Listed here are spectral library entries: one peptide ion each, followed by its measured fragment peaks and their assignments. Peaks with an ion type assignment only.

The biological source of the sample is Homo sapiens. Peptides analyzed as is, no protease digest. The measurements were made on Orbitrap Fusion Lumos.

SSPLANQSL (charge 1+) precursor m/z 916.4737
* 101.0708; 148 (immonium Q)
* 132.1016; 72 (y1)
* 219.1335; 48 (y2)
* 272.1235; 290 (b3)
* 280.1644; 170 (int(SPL-H2O))
* 282.1807; 892 (int(PLA))
* 298.1755; 227 (int(SPL))
* 312.1293; 157 (int(NQS-H2O))
* 314.1454; 328 (int(ANQ))
* 329.1815; 392 (y3-H2O)
* 330.1402; 193 (int(NQS))
* 347.1919; 212 (y3)
* 357.2115; 291 (a4)
* 367.1969; 286 (b4-H2O)
* 369.2127; 172 (int(SPLA))
* 385.2086; 400 (b4)
* 396.2228; 999 (int(PLAN))
* 401.1772; 246 (int(ANQS))
* 427.2278; 51 (int(LANQ))
* 428.2498; 170 (a5)
* 438.2334; 342 (b5-H2O)
* 443.2237; 87 (y4-H2O)
* 444.2086; 173 (y4-NH3)
* 456.2447; 468 (b5)
* 461.2356; 174 (y4)
* 514.2628; 88 (y5-H2O)
* 515.2455; 51 (y5-NH3)
* 524.2823; 670 (int(PLANQ))
* 552.2752; 179 (b6-H2O)
* 553.2613; 219 (b6-NH3)
* 570.2872; 194 (b6)
* 611.3149; 323 (int(PLANQS))
* 698.3464; 186 (b7)
* 724.4009; 72 (y7-H2O)
* 725.3804; 474 (y7-NH3)
* 742.4091; 806 (y7)
Conf.: confident

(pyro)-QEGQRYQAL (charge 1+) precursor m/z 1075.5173
* 112.0865; 62 (immonium R-NH3)
* 132.1013; 66 (y1)
* 136.0755; 129 (immonium Y)
* 241.0812; 94 (b2)
* 297.1181; 62 (int(EGQ-H2O))
* 298.1027; 63 (b3)
* 313.1862; 156 (y3-H2O)
* 315.1287; 345 (int(EGQ))
* 331.1962; 57 (y3)
* 363.1661; 101 (int(YQA))
* 398.1666; 132 (a4)
* 408.1506; 120 (b4-H2O)
* 426.1607; 534 (b4)
* 477.2321; 82 (y4-NH3)
* 494.2596; 50 (y4)
* 554.2681; 182 (a5)
* 565.2352; 999 (b5-NH3)
* 582.2620; 826 (b5)
* 633.3356; 184 (y5-NH3)
* 650.3628; 116 (y5)
* 717.3294; 281 (a6)
* 728.2991; 640 (b6-NH3)
* 745.3265; 271 (b6)
* 778.4171; 43 (y6)
* 835.4407; 846 (y7)
* 845.3866; 235 (a7)
* 856.3502; 157 (b7-NH3)
* 873.3790; 278 (b7)
* 916.4251; 529 (a8)
* 927.3940; 122 (b8-NH3)
* 944.4186; 227 (b8)
* 1057.5094; 276 (precursor-H2O)
* 1058.4867; 274 (precursor-NH3)
Conf.: confident

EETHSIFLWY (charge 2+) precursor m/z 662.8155
* 110.0711; 12 (immonium H)
* 120.0807; 46 (immonium F)
* 136.0755; 110 (immonium Y)
* 159.0913; 767 (immonium W)
* 182.0806; 257 (y1)
* 231.0959; 32 (a2)
* 261.1601; 32 (int(IF))
* 368.1590; 251 (y2)
* 497.1977; 36 (b4)
* 566.2180; 83 (b5-H2O)
* 584.2294; 129 (b5)
* 679.3047; 156 (b6-H2O)
* 697.3144; 143 (b6)
* 826.3705; 253 (b7-H2O)
* 844.3798; 669 (b7)
* 929.4694; 110 (a8)
* 939.4583; 308 (b8-H2O)
* 957.4641; 999 (b8)
* 1125.5314; 56 (b9-H2O)
* 1143.5482; 76 (b9)
Conf.: confident

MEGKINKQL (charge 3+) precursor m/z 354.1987
* 102.0548; 73 (immonium E)
* 104.0528; 635 (immonium M)
* 132.1018; 672 (y1)
* 233.0948; 689 (a2)
* 242.1493; 827 (y2-H2O)
* 243.1330; 598 (y2-NH3)
* 260.1593; 258 (y2)
* 261.0900; 177 (b2)
* 297.1550; 325 (int(EGK-H2O))
* 299.2070; 129 (int(GKI))
* 315.1656; 131 (int(EGK))
* 356.2291; 314 (int(KIN))
* 371.2030; 315 (int(NKQ))
* 388.2550; 307 (y3)
* 428.2488; 316 (int(EGKI))
* 484.2875; 405 (y4-H2O)
* 485.2727; 318 (y4-NH3)
* 502.2975; 551 (y4)
* 598.3538; 285 (y5-NH3)
* 615.3812; 453 (y5)
* 743.4777; 85 (y6)
* 783.4772; 808 (y7-NH3)
* 800.4979; 620 (y7)
* 911.5267; 999 (y8-H2O)
* 929.5377; 261 (y8)
Conf.: confident